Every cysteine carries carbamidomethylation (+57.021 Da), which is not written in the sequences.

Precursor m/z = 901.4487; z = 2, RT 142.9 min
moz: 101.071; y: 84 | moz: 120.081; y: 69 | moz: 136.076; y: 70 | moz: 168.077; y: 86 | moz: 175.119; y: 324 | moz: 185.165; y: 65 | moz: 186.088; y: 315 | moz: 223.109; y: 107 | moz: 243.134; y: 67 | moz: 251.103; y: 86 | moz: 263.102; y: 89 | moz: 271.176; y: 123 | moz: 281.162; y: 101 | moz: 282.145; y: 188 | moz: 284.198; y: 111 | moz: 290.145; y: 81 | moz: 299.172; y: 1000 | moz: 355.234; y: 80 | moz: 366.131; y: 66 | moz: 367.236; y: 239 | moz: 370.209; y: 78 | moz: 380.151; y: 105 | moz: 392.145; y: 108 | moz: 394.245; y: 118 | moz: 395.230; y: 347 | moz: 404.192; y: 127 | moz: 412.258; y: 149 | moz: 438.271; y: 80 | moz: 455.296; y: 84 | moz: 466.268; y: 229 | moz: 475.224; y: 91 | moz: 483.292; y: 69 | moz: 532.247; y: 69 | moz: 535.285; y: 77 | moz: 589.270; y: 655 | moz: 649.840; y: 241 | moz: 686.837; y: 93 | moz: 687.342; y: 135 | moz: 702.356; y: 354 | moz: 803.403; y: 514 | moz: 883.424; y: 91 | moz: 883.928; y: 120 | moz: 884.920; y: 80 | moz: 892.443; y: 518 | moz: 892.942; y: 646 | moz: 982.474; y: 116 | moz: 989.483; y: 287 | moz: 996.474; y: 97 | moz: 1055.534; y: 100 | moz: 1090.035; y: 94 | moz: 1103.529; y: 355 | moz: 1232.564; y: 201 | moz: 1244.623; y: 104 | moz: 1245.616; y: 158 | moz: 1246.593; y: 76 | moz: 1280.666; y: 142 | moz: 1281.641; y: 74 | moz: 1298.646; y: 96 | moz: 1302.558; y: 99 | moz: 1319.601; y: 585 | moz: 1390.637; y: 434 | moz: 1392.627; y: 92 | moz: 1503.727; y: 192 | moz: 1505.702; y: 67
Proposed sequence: QGLLASENWTLGQNDR (high, 99%)
Modified residues: none
Calculated monoisotopic mass: 1800.8755 Da
Cleavages seen: 14 of 15
Protein: Unconventional myosin-VIIb (MYO7B, Q6PIF6)
Position in protein: 1535-1550
Species: Homo sapiens
Measured neutral mass: 1800.883 Da
Identified fragments:
175.12  y1
290.15  y2
404.19  y3
532.25  y4
589.27  y5
702.36  y6
803.40  y7
989.48  y8
1103.53  y9
1232.56  y10
1319.60  y11
1390.64  y12
1503.73  y13
186.09  b2
299.17  b3
412.26  b4
483.29  b5
1302.56  y11-NH3
168.08  b2-H2O
281.16  b3-H2O
282.15  b3-NH3
394.25  b4-H2O
395.23  b4-NH3
466.27  b5-NH3
982.47  b9-NH3
101.07  a1
271.18  a3
455.30  a5
892.44  precursor-H2O(2+)
892.94  precursor-NH3(2+)
284.20  int GLL
355.23  int GLLA

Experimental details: Biological source: Homo sapiens. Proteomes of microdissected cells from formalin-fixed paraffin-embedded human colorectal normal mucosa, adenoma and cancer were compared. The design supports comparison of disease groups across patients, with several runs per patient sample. Conditions of this sample: material: colorectal tissue, microdissected cells (FFPE); clinical group: adenoma. Proteolytic enzyme: trypsin. The fragmentation method was HCD.